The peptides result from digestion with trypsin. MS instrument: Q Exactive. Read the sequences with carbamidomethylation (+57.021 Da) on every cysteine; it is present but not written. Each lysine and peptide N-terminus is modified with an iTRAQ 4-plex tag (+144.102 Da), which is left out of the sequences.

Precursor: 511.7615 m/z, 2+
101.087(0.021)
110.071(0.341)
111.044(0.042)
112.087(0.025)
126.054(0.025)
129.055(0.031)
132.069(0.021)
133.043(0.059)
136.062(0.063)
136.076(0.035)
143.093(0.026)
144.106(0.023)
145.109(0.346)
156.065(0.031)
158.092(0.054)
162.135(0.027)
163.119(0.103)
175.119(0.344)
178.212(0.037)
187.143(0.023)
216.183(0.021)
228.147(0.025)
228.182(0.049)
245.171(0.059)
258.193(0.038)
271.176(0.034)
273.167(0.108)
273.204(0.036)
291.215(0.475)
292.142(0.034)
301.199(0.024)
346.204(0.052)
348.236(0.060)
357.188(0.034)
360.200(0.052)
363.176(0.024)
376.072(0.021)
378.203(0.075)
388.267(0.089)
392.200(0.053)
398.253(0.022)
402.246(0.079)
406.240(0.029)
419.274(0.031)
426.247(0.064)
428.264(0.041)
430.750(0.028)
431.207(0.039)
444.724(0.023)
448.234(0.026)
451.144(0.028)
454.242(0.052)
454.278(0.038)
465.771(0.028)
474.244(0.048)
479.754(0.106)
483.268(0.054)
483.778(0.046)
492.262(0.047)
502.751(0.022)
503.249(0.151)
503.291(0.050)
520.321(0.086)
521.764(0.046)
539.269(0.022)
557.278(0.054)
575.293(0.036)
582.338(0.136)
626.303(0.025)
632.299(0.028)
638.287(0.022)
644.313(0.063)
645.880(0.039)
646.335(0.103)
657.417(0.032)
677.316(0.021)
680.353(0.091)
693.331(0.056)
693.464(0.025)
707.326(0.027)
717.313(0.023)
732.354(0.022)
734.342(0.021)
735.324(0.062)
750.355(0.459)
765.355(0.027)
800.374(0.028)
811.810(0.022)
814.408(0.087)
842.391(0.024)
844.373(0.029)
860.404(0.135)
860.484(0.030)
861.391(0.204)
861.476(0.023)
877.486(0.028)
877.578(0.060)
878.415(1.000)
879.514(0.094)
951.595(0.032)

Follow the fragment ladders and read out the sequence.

The precursor m/z of 511.7615 at charge 2+ translates to a neutral mass of 1021.508 Da.

For the y series, read from the C-terminus and start from water plus a proton (19.018):
y1 175.119: +156.101 = R
y3 448.234: +273.115 = a gap, perhaps C(+57.02) + L/I, or S + W
y ion 693.331: +245.097 = a gap, perhaps M + N
y ion 750.355: +57.024 = G
From the final y ion to the whole peptide (MH+): 272.16 = Q with the terminal +144.10

b-ion series, N-terminus onward, starting at 1.007 (a proton):
b1 273.167: +272.160 = Q with the terminal +144.10
b ion 474.244: +201.077 = a gap, perhaps N + S
b ion 575.293: +101.049 = T
b ion 735.324: +160.031 = C(+57.02)
The last b ion falls 269.18 short of MH+ minus water, which corresponds to a gap, perhaps L/I + R

Across the two ladders, b 474.244 to the complement of y 693.331: 144.05 = a gap, perhaps G + S
Across the two ladders, b 735.324 to the complement of y 175.119: 113.08 = L/I

From these steps alone: QG[gap 144.05]TCLR. Leu and Ile weigh the same, so both are written L.

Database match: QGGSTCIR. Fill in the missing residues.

The gap of 144.05 is GS, calculated 144.053.
Its calculated mass is 1021.510 Da, and the precursor gives 1021.508.

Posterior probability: 98%
Fragment annotation: imm(R-NH3) (112.087), imm(C(cam)) (133.043), whole tag (145.109), y1-NH3+ (158.092), y1+ (175.119), a1+ (245.171), y2-NH3+ (271.176), b1+ (273.167), y3-NH3+ (431.207), y3+ (448.234), b4+ (474.244), prec-H2O++ (502.751), prec-NH3++ (503.249), b5-H2O+ (557.278), b5+ (575.293), y6+ (693.331), a6+ (707.326), b6-H2O+ (717.313), y7-H2O+ (732.354), b6+ (735.324), y7+ (750.355)